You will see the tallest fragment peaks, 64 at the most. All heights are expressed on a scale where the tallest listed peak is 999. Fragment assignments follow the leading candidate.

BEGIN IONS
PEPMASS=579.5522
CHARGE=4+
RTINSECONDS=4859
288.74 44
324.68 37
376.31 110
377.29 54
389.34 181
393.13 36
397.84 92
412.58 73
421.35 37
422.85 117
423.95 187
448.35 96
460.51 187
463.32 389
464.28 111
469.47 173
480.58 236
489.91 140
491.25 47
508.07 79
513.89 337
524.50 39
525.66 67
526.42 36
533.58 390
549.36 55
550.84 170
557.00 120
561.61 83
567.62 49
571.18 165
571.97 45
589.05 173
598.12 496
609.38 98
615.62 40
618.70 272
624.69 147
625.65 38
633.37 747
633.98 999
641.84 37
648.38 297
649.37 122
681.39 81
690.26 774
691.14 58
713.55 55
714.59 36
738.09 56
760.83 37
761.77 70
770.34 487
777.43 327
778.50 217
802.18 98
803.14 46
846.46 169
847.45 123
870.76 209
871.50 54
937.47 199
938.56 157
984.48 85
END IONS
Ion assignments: 376.31 y1 | 463.32 y2 | 288.74 y3^2 | 713.55 y4 | 421.35 y5^2 | 489.91 y6^2 | 533.58 y7^2 | 598.12 y8^2 | 633.37 y9^2 | 422.85 y9^3 | 690.26 y10^2 | 770.34 y11^2 | 513.89 y11^3 | 448.35 b2 | 648.38 b4 | 777.43 b5 | 937.47 b6 | 561.61 b8^2 | 738.09 b11^2 | 802.18 b12^2 | 549.36 a3 | 464.28 y2 isotope | 649.37 b4 isotope
Plausible peptides:
* [TMT6plex]-FAEAEC[Carbamidomethyl]LAESHQHLSK[TMT6plex] [99%]
Chemical formula: C95[13C]8H161N25[15N]2O31S
Intensity explained: 52%
Backbone bonds with an ion: 13 of 15
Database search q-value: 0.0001
Species: Homo sapiens

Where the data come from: The specimen is from Homo sapiens. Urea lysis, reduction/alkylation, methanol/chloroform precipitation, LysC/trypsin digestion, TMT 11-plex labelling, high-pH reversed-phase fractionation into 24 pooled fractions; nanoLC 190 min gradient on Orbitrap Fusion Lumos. Conditions of this sample: run type: fraction series; strain: Jurkat; material: cells; health: T-cell acute lymphoblastic leukemia cell line; time: 4 hours; tmt channels: vehicle (DMSO) x3, ALV1 1 µM, ALV2 1 µM; fraction: 14. Enzyme used for proteolysis: trypsin. Fragmentation was carried out by CID, with Orbitrap Fusion Lumos as the instrument. MS2 resolution: low (0.5 m/z tolerance).